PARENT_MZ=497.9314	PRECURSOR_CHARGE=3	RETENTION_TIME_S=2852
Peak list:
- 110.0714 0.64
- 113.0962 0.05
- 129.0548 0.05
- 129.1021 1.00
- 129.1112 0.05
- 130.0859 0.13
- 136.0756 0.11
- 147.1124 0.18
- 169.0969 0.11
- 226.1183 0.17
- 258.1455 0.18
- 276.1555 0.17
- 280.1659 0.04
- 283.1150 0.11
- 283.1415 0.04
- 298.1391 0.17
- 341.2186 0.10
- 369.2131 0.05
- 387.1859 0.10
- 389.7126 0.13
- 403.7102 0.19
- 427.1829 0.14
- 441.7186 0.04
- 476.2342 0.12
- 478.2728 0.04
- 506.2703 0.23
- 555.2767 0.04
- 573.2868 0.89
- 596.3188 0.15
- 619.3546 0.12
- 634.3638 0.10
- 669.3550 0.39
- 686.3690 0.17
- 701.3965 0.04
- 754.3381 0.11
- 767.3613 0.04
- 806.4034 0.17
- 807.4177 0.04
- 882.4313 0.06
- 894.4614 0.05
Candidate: GDKPSLAHIPAEEK, 99%
PTMs: none
Error: -0.4 ppm
Matched intensity: 78%
Protein: Uncharacterized protein (CHLRE_16g677000v5, A0A2K3CVB0)
Residues: 659-672
Species: Chlamydomonas reinhardtii
Observed mass: 1490.772 Da
Fragment assignments: H immonium at 110.07, y1-H2O at 129.10, y1-NH3 at 130.09, y1 at 147.11, internal PA at 169.10, y2-H2O at 258.15, y2 at 276.16, b3-H2O at 283.14, internal PAE at 298.14, internal PSLA at 369.21, y3-H2O at 387.19, b8++ at 403.71, internal PAEE at 427.18, y4 at 476.23, internal PSLAH at 506.27, y5-H2O at 555.28, y5 at 573.29, y11++ at 596.32, internal PSLAHI at 619.35, b7 at 669.36, y6 at 686.37, y8 at 894.46

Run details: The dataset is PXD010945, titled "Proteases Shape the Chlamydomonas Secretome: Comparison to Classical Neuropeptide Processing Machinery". The specimen is from Chlamydomonas reinhardtii. Proteins were cut into peptides with trypsin. Which instrument? Orbitrap Fusion.